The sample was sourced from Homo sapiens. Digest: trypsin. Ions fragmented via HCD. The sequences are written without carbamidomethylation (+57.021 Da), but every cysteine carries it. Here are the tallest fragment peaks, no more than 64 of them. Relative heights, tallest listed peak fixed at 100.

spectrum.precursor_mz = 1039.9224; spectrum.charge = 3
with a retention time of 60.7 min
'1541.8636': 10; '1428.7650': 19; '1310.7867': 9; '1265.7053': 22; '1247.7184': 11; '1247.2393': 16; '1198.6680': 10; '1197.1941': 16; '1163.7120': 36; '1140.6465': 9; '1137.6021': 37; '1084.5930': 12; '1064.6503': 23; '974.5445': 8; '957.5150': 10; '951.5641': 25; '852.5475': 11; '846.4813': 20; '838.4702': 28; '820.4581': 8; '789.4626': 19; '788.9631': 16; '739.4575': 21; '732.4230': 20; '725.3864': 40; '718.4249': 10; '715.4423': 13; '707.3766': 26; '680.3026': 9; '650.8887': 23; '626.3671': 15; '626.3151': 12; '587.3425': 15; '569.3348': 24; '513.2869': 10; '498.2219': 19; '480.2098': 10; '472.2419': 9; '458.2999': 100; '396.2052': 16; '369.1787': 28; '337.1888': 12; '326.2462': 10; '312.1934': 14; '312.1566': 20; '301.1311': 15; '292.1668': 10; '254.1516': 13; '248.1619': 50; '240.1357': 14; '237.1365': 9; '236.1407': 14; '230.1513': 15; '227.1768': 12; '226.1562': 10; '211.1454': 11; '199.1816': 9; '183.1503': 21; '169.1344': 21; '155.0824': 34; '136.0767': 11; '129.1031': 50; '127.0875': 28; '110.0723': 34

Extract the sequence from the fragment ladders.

The precursor appears at m/z 1039.9224 with charge 3+; its neutral mass is 3116.745 Da.

y series, reading in from the C-terminus, initial value water plus a proton (19.018):
y2 248.1619: +229.1441 = a gap that could be K + T
y4 458.2999: +210.1380 = a gap that could be L/I + P
y5 587.3425: +129.0426 = E
y6 715.4423: +128.0998 = K
y7 846.4813: +131.0390 = M
y8 974.5445: +128.0632 = Q
y9 1137.6021: +163.0576 = Y
y10 1265.7053: +128.1032 = K
y11 1428.7650: +163.0597 = Y
y12 1541.8636: +113.0986 = L/I
From the last y ion up to MH+: 1575.89 = an open gap

Reading the b ions from the N-terminus, with a proton (1.007) as the start:
b2 155.0824: +154.0751 = a gap that could be G + P
b3 254.1516: +99.0692 = V
b4 369.1787: +115.0271 = D
b5 498.2219: +129.0432 = E
b6 626.3151: +128.0932 = K
b7 725.3864: +99.0713 = V
b8 838.4702: +113.0838 = L/I
b9 951.5641: +113.0939 = L/I
b10 1064.6503: +113.0862 = L/I
b11 1163.7120: +99.0617 = V

The complement of y 1541.8636 lies 413.18 from b 1163.7120: an open gap

Combined: <gap 154.0751>VDEKVLLLV<gap 413.18>LYKYQMKE<gap 210.1380><gap 229.1441>. These steps give only the mass of each gap. Leu and Ile weigh the same, so both are written L.

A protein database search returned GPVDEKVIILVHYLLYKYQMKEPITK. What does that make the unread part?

154.0751: GP, 154.074 by calculation
413.18: HYL, 413.206 by calculation
210.1380: PI, 210.137 by calculation
229.1441: TK, 229.143 by calculation
Peptide mass: 3116.735 Da (calculated).

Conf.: 0.99
Peaks accounted for: 110.0723 Imm-H, 127.0875 a2, 129.1031 y1-H2O, 136.0767 Imm-Y, 155.0824 b2, 183.1503 PI-CO internal, 199.1816 II-CO internal, 211.1454 PI internal, 226.1562 a3, 227.1768 II internal, 230.1513 y2-H2O, 236.1407 b3-H2O, 237.1365 VH internal, 248.1619 y2, 254.1516 b3, 292.1668 YK internal, 301.1311 HY internal, 312.1566 PVD internal, 312.1934 PIT internal, 326.2462 VII internal, 369.1787 b4, 458.2999 y4, 472.2419 VDEK internal, 480.2098 b5-H2O, 498.2219 b5, 513.2869 LVHY internal, 569.3348 y5-H2O, 587.3425 y5, 626.3151 b6, 650.8887 b12^2, 707.3766 b7-H2O, 715.4423 y6, 725.3864 b7, 732.4230 b13^2, 788.9631 b14^2, 789.4626 b14^2 M+1, 820.4581 b8-H2O, 838.4702 b8, 846.4813 y7, 951.5641 b9, 957.5150 y8-NH3, 974.5445 y8, 1064.6503 b10, 1137.6021 y9, 1140.6465 y18^2, 1163.7120 b11, 1197.1941 y19^2, 1265.7053 y10, 1310.7867 y21^2, 1428.7650 y11, 1541.8636 y12